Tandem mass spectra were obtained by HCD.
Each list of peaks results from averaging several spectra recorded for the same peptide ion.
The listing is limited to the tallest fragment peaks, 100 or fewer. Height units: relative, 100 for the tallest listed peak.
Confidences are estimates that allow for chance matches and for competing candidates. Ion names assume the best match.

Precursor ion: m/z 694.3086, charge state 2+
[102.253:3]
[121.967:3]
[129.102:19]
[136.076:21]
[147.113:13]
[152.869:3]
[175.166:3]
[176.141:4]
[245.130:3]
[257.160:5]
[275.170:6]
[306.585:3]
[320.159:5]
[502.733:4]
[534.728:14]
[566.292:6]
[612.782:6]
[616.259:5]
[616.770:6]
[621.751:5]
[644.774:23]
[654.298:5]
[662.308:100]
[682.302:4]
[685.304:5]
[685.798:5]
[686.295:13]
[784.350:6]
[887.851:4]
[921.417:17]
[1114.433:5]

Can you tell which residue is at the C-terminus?
Lysine, K.

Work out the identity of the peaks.
662.308 = p-CH4SO^2+; 644.774 = y9^2+; 136.076 = Y immonium; 129.102 = a2; 921.417 = y6; 534.728 = y7^2+; 147.113 = y1; 275.170 = y2; 566.292 = y4; 616.770 = y8^2+ isotope; 685.798 = p-NH3^2+; 685.304 = p-H2O^2+; 257.160 = y2-H2O; 616.259 = y8^2+; 320.159 = b3; 502.733 = y7-CH4SO^2+

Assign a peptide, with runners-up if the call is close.
- VGYM(ox)H(ox)W(ox)YQQK, almost certain, 99%

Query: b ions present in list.
b3.